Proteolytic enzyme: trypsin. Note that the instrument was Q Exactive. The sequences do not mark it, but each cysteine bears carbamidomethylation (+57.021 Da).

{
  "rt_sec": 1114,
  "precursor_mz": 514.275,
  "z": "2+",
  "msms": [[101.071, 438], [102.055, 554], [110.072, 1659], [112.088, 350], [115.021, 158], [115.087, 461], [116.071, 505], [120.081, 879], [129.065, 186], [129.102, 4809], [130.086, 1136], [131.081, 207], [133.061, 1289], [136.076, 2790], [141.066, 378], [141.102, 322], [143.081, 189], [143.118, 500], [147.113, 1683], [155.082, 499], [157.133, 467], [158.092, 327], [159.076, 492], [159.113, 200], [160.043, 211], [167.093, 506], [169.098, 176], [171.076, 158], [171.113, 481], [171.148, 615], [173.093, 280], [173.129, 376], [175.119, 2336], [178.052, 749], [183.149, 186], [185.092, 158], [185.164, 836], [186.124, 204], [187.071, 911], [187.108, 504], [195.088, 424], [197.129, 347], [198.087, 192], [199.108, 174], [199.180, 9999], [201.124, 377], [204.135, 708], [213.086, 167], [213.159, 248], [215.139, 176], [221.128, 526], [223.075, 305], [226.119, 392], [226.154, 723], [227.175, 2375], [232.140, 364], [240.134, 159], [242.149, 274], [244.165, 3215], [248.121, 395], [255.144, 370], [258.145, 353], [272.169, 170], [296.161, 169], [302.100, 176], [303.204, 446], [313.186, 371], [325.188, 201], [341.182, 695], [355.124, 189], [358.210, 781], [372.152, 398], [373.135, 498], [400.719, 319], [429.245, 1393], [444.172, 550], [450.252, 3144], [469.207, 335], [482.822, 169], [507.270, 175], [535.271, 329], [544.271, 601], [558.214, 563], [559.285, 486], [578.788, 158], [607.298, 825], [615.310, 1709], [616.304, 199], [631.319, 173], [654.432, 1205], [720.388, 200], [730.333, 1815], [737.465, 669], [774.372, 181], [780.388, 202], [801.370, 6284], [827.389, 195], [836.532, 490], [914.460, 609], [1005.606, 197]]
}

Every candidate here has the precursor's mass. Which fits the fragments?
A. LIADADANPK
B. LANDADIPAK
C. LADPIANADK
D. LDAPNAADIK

Candidate A.

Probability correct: 0.99
Annotated peaks: y(1)-H2O 129.102, y(1)-NH3 130.086, y(1) 147.113, AD-CO internal 159.076, AD internal 187.071, a(2) 199.180, y(2)-H2O 226.154, b(2) 227.175, y(2) 244.165, DAD internal 302.100, y(3)-NH3 341.182, y(3) 358.210, ADAN internal 372.152, ADAD internal 373.135, y(4) 429.245, y(5) 544.271, y(6) 615.310, y(7) 730.333, y(8) 801.370, y(9) 914.460